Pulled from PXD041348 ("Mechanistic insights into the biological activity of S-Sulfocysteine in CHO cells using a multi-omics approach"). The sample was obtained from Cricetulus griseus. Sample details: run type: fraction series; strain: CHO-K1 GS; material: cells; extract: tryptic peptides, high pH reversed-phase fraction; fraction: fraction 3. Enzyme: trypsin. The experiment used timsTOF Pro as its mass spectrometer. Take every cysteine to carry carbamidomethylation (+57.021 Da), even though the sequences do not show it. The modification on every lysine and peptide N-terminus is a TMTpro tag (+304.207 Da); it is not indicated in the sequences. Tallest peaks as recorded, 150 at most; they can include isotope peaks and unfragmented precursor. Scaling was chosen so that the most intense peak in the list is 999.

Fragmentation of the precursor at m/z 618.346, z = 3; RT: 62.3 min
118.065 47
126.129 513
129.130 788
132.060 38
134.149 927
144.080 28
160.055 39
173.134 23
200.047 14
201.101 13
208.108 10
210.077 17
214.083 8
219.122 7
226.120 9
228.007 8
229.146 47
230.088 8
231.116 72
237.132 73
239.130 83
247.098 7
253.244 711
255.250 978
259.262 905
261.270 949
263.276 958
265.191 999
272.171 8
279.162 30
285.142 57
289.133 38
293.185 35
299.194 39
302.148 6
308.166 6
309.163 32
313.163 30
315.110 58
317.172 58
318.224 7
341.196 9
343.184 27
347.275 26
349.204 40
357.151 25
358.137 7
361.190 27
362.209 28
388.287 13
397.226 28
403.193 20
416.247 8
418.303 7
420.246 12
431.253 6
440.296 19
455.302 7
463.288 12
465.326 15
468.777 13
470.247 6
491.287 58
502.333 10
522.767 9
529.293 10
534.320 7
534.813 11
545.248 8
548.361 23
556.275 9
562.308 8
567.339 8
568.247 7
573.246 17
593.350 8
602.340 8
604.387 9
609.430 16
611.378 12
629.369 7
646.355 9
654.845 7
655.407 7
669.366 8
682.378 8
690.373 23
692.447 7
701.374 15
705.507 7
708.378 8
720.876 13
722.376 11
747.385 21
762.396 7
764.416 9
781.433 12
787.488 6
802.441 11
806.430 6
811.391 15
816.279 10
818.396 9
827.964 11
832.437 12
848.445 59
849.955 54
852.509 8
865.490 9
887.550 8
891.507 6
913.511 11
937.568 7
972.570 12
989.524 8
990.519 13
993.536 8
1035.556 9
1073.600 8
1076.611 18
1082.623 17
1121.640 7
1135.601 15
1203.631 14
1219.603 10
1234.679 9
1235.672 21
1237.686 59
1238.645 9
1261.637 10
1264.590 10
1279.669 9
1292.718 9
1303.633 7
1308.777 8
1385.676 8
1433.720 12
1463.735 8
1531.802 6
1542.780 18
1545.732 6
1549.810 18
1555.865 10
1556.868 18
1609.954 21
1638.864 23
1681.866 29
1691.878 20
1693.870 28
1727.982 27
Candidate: not identified